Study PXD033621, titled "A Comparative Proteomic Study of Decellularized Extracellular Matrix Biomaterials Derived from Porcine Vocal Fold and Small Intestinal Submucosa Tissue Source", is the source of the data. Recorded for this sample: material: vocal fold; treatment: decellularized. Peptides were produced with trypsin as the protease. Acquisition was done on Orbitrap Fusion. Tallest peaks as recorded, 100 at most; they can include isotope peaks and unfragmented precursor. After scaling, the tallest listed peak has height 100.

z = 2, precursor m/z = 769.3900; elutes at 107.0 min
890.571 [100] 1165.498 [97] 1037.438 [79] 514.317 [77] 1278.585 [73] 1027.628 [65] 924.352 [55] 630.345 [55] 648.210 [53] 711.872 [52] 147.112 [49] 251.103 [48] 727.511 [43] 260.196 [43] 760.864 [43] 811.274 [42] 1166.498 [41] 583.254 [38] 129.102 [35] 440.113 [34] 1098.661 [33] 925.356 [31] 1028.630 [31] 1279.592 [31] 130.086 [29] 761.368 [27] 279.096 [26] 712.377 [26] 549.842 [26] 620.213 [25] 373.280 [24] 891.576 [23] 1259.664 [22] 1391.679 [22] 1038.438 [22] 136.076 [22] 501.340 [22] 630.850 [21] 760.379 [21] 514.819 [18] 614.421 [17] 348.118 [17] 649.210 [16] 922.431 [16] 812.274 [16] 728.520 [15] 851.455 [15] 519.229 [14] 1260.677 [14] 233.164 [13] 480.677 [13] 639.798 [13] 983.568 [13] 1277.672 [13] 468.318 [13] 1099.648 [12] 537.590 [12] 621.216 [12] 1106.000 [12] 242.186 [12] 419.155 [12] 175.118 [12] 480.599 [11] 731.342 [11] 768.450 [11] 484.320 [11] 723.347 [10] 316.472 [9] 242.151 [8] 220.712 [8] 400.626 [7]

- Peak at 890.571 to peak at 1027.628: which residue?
  The spacing of 137.057 matches histidine (H), whose residue mass is 137.059.

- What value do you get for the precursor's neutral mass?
  Result 1536.765 Da; calc: (m/z − 1.00728) × 2.

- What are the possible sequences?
  DYC(cm)AHYLIQLLK
Chance of being right: 99%

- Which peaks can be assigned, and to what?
  y_1-18 129.102; y_1-17 130.086; imm(Y) 136.076; y_1 147.112; int. IQ 242.151; y_2-18 242.186; a_2 251.103; y_2 260.196; b_2 279.096; y_3 373.280; b_3 440.113; int. LIQL 468.318; y_4-17 484.320; y_4 501.340; y_8^2+ 514.317; y_8^2+ M+1 514.819; b_8^2+ 519.229; y_9^2+ 549.842; b_9^2+ 583.254; y_5 614.421; a_5 620.213; a_5 M+1 621.216; y_10^2+ 630.345; y_10^2+ M+1 630.850; b_10^2+ 639.798; b_5 648.210; b_5 M+1 649.210; y_11^2+ 711.872; y_11^2+ M+1 712.377; y_6 727.511; y_6 M+1 728.520; precursor-18^2+ 760.379; precursor-17^2+ 760.864; precursor-17^2+ M+1 761.368; b_6 811.274; b_6 M+1 812.274; y_7 890.571; y_7 M+1 891.576; b_7 924.352; b_7 M+1 925.356; y_8 1027.628; y_8 M+1 1028.630; b_8 1037.438; b_8 M+1 1038.438; y_9 1098.661; b_9 1165.498; b_9 M+1 1166.498; y_10 1259.664; y_10 M+1 1260.677; b_10 1278.585; b_10 M+1 1279.592; b_11 1391.679